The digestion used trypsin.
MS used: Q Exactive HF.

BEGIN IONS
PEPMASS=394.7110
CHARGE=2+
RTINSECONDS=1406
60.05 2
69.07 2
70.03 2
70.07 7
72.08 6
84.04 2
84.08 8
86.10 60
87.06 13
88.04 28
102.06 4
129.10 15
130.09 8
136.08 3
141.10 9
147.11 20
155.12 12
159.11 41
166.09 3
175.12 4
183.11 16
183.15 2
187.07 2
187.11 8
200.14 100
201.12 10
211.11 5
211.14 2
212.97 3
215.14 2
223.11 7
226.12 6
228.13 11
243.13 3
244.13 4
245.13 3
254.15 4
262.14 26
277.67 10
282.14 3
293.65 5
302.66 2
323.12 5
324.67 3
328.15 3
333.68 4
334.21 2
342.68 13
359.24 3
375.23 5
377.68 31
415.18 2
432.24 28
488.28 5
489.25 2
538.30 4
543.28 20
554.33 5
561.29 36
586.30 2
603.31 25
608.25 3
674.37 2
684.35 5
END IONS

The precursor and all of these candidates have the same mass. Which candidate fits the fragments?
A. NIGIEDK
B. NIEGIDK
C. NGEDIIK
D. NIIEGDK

Candidate B: NIEGIDK. A count of matched b and y ions gives 5 for A, 7 for B, 2 for C and 5 for D.

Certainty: firm
Peak labels: 147.11 -> y1 | 262.14 -> y2 | 375.23 -> y3 | 432.24 -> y4 | 561.29 -> y5 | 674.37 -> y6 | 228.13 -> b2 | 129.10 -> y1-H2O | 130.09 -> y1-NH3 | 244.13 -> y2-H2O | 543.28 -> y5-H2O | 211.11 -> b2-NH3 | 87.06 -> a1 | 200.14 -> a2 | 187.07 -> int. EG | 215.14 -> int. IE-CO | 243.13 -> int. IE | 415.18 -> int. EGID | 84.04 -> immonium E-H2O | 84.08 -> immonium K-NH3 | 86.10 -> immonium L/I | 88.04 -> immonium D | 102.06 -> immonium E